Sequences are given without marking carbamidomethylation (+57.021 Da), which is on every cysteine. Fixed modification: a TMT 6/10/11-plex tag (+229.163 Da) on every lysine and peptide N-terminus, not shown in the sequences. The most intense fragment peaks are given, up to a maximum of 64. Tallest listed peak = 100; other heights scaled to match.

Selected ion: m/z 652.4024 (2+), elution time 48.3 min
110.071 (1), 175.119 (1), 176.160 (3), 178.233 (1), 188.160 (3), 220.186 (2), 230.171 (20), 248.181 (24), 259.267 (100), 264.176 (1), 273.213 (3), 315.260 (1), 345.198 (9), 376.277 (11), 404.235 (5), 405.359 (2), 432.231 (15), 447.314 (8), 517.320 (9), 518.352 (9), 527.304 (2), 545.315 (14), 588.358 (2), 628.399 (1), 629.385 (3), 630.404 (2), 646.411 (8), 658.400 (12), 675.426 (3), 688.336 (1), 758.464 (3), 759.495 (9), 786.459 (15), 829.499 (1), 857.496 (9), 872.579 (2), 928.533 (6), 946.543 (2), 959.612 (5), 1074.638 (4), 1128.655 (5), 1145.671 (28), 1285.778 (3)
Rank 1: DSILQAAK, probability 0.99
Modified residues: only the fixed ones
Calculated mass: 1302.7913 Da
Bonds covered: 7 of 7
Organism: Bacillus subtilis
Observed mass: 1302.790 Da
Order taken from the database: none
Marked peaks: {"230.171": "tag ion", "345.198": "b1", "376.277": "y1", "404.235": "a2", "432.231": "b2", "447.314": "y2", "517.320": "a3", "518.352": "y3", "527.304": "b3-H2O", "545.315": "b3", "628.399": "y4-H2O", "629.385": "y4-NH3", "630.404": "a4", "646.411": "y4", "658.400": "b4", "758.464": "a5", "759.495": "y5", "786.459": "b5", "829.499": "a6", "857.496": "b6", "872.579": "y6", "928.533": "b7", "959.612": "y7"}

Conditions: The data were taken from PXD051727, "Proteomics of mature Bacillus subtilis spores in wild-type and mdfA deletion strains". The biological material was derived from Bacillus subtilis PY79. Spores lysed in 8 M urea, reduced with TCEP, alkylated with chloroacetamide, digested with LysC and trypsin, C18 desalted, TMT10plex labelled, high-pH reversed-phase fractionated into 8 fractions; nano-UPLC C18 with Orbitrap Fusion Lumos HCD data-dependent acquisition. Conditions of this sample: strain: PY79; material: mature spores; extract: high pH reversed-phase peptide fraction; fraction: 5. Protease: trypsin.